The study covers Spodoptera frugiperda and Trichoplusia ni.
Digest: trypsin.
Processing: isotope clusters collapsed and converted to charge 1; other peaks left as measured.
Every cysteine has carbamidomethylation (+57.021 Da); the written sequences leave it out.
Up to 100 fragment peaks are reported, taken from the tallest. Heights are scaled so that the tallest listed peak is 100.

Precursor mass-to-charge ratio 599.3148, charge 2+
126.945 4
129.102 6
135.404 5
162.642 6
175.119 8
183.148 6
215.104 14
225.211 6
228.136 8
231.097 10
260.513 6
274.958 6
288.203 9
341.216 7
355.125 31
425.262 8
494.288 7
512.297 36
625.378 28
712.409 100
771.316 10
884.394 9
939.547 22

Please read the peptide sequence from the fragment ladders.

The 2+ precursor at m/z 599.3148 corresponds to a neutral mass of 1196.615 Da.

The y series goes from the C-terminus, and its starting value is water plus a proton (19.018):
y1 175.119: +156.101 = R
y2 288.203: +113.084 = L/I
y3 425.262: +137.059 = H
y4 512.297: +87.035 = S
y5 625.378: +113.081 = L/I
y6 712.409: +87.031 = S
y8 939.547: +227.138 = tentatively A + R, or L/I + N, or Q + V, order unknown
From the last y ion up to MH+: 258.08 = possibly E + E

These singly charged ions give only part of the sequence: [258.08 Da][227.138 Da]SLSHLR. Mass does not tell L from I, so L stands for either.

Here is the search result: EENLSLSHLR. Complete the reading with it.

258.08 = EE (calculated 258.085)
227.138 = NL (calculated 227.127)
Calculated mass 1196.615 Da; observed 1196.615 Da.

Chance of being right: 0.99
Identified fragments:
- y1, 175.119
- y2, 288.203
- y3, 425.262
- y4, 512.297
- y5, 625.378
- y6, 712.409
- y8, 939.547
- y4-H2O, 494.288
- b3-H2O, 355.125
- a2, 231.097
- internal NL, 228.136